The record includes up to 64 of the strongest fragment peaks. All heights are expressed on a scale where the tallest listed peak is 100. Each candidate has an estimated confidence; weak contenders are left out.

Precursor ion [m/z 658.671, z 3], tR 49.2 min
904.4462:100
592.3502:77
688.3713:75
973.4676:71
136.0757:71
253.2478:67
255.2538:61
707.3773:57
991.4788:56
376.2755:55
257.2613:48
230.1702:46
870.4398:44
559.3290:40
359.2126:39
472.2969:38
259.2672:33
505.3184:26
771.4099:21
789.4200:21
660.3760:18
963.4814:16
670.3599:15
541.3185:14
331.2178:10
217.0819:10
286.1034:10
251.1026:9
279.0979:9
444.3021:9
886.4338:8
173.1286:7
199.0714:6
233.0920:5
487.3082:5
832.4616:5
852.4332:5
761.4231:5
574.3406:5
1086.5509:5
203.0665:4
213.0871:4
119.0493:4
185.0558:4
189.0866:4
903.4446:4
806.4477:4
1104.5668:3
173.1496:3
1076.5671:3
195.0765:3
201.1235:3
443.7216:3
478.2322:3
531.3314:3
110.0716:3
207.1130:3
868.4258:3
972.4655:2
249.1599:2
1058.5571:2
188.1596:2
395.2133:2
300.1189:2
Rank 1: [TMT6plex]-ELSETDSIYDSEK[TMT6plex] (99%)
Modified residues: a TMT 6/10/11-plex tag on the N-terminus and a TMT 6/10/11-plex tag on K13
Molecular formula: C79[13C]8H138N16[15N]2O33
Explained intensity: 78%
Bond coverage: 12 of 12
Neutral mass: 1972.991 Da
Fragment assignments:
ion	m/z
Imm-Y	136.0757
internal LS-CO	173.1286
internal DS-H2O	185.0558
internal SE-CO	189.0866
internal SE-H2O	199.0714
internal LS	201.1235
internal DS	203.0665
internal SE	217.0819
cleaved tag	230.1702
internal YD-CO	251.1026
internal YD	279.0979
a1	331.2178
b1	359.2126
y1	376.2755
a2	444.3021
b2	472.2969
y2-H2O	487.3082
y2	505.3184
a3	531.3314
b3-H2O	541.3185
b3	559.3290
y3-H2O	574.3406
y3	592.3502
a4	660.3760
b4-H2O	670.3599
b4	688.3713
y4	707.3773
a5	761.4231
b5-H2O	771.4099
b5	789.4200
y5-H2O	852.4332
y5	870.4398
b6-H2O	886.4338
b6	904.4462
a7	963.4814
b7-H2O	973.4676
b7	991.4788
a8	1076.5671
b8-H2O	1086.5509
b8	1104.5668

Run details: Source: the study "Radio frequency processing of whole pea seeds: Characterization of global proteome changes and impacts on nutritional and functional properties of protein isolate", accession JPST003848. The origin of the sample is Lathyrus oleraceus subsp. oleraceus. Conditions of this sample: material: seed protein isolate. Cleavage enzyme: trypsin. Spectrometer: Q Exactive.